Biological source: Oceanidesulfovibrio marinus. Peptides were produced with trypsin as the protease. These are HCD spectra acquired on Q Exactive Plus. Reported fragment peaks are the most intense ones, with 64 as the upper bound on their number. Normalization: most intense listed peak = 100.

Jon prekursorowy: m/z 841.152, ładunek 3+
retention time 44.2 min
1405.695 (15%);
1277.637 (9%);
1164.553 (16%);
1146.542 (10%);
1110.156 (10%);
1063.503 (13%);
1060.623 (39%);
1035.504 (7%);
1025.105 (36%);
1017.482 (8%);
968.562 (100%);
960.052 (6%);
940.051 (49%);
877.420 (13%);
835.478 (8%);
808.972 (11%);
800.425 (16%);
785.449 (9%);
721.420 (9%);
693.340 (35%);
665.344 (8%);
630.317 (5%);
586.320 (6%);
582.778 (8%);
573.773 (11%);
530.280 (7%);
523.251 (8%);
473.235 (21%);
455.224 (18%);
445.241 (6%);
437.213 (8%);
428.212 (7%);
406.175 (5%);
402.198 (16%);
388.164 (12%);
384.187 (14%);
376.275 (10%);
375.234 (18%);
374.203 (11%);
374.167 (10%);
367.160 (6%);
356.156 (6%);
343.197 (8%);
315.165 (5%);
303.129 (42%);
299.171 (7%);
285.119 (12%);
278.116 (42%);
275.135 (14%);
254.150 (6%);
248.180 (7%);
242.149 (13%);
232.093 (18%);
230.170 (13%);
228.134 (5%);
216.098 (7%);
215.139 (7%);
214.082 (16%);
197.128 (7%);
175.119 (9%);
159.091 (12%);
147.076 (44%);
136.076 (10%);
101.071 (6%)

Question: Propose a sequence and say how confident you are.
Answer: SSGAVAIGPVLQGLNK(+229.16)PVNDLSR
Estimated probability: 99%

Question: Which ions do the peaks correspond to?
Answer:
101.071 → immonium Q
147.076 → a2
175.119 → y1
197.128 → int(PV)
214.082 → b3-18
216.098 → int(SGA)
228.134 → int(LN)
230.170 → whole tag
232.093 → b3
242.149 → int(LQ)
254.150 → int(GPV)
275.135 → a4
285.119 → b4-18
299.171 → int(LQG)
303.129 → b4
315.165 → int(SGAV)
374.203 → a5
375.234 → y3
384.187 → b5-18
402.198 → b5
445.241 → a6
455.224 → b6-18
473.235 → b6
586.320 → b7
721.420 → y11(2+)
785.449 → y12(2+)
800.425 → y7
835.478 → p-17(3+)
940.051 → y15(2+)
960.052 → y16-17(2+)
968.562 → y16(2+)
1025.105 → y17(2+)
1060.623 → y18(2+)
1110.156 → y19(2+)

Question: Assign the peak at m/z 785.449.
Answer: m/z 785.449: y12(2+), the last 12 residues (QGLNKPVNDLSR), charge 2+.